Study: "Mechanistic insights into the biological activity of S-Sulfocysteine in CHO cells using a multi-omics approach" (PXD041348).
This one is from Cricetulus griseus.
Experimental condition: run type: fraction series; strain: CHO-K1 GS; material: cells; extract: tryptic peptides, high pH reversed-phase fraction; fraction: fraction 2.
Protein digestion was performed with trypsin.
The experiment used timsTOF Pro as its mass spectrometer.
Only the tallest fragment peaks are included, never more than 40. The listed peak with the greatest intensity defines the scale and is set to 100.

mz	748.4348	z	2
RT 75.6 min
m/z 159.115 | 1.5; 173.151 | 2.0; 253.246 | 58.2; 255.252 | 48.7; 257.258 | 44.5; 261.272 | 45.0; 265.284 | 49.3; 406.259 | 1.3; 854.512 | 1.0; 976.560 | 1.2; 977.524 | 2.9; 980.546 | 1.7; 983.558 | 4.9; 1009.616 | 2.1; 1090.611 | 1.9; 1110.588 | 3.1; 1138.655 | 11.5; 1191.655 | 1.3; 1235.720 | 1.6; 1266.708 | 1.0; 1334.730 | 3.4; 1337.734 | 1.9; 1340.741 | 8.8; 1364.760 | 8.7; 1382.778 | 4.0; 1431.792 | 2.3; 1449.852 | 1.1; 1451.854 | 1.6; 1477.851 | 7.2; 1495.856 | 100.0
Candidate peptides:
#1 [TMTpro]-TNGK[TMTpro]EPEL, fairly confident, 90%
PTMs: a TMTpro tag on the N-terminus and a TMTpro tag on K4
Calculated mass: 1494.8539 Da
Matched intensity: 30%
Cleavages seen: 6 of 7
Observed mass: 1494.855 Da
Termini: one end was not made by the enzyme
Order taken from the database: G3-K4
Explained peaks:
m/z 159.115 | 1.5 "none"; 173.151 | 2.0 "none"; 253.246 | 58.2 "none"; 255.252 | 48.7 "none"; 257.258 | 44.5 "none"; 261.272 | 45.0 "none"; 265.284 | 49.3 "none"; 406.259 | 1.3 "b_1"; 854.512 | 1.0 "none"; 976.560 | 1.2 "y_6"; 977.524 | 2.9 "none"; 980.546 | 1.7 "none"; 983.558 | 4.9 "none"; 1009.616 | 2.1 "b_4"; 1090.611 | 1.9 "y_7"; 1110.588 | 3.1 "none"; 1138.655 | 11.5 "b_5"; 1191.655 | 1.3 "none"; 1235.720 | 1.6 "b_6"; 1266.708 | 1.0 "none"; 1334.730 | 3.4 "none"; 1337.734 | 1.9 "none"; 1340.741 | 8.8 "none"; 1364.760 | 8.7 "b_7"; 1382.778 | 4.0 "none"; 1431.792 | 2.3 "none"; 1449.852 | 1.1 "none"; 1451.854 | 1.6 "none"; 1477.851 | 7.2 "none"; 1495.856 | 100.0 "precursor"